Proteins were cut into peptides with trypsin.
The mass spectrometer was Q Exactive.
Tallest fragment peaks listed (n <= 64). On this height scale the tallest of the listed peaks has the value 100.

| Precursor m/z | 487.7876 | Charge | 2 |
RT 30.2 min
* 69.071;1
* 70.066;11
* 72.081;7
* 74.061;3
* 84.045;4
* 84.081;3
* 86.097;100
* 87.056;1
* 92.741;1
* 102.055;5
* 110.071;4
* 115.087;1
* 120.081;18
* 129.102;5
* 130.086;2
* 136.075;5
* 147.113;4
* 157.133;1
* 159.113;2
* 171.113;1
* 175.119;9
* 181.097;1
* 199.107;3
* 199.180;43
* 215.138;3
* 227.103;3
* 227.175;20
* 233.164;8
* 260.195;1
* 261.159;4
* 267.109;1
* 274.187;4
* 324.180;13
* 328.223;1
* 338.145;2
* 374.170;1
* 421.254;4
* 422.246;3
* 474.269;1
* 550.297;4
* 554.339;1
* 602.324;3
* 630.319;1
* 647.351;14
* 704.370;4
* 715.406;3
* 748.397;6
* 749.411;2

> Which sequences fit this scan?
#1 IITPEFVR - 0.99

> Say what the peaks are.
y1 +R at 175.119; y2 +V at 274.187; y3 +F at 421.254; y4 +E at 550.297; y5 +P at 647.351; y5++ at 324.180; y6 +T at 748.397; b2 +II at 227.175; b3 +T at 328.223; y5-NH3 at 630.319; a2 at 199.180; internal TP-CO at 171.113; internal TP-H2O at 181.097; internal TP at 199.107; internal IT at 215.138; internal PE at 227.103; internal PEF at 374.170; imm P at 70.066; imm V at 72.081; imm T at 74.061; imm E-H2O at 84.045; imm L/I at 86.097; imm E at 102.055; imm F at 120.081

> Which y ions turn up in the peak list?
y1, y2, y3, y4, y5 and y6.

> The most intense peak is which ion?
m/z 86.097 is identified as imm L/I, representing the immonium ion of leucine or isoleucine.

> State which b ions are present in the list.
b2 and b3.

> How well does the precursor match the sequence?
+1.0 ppm, based on a calculated m/z of 487.7871.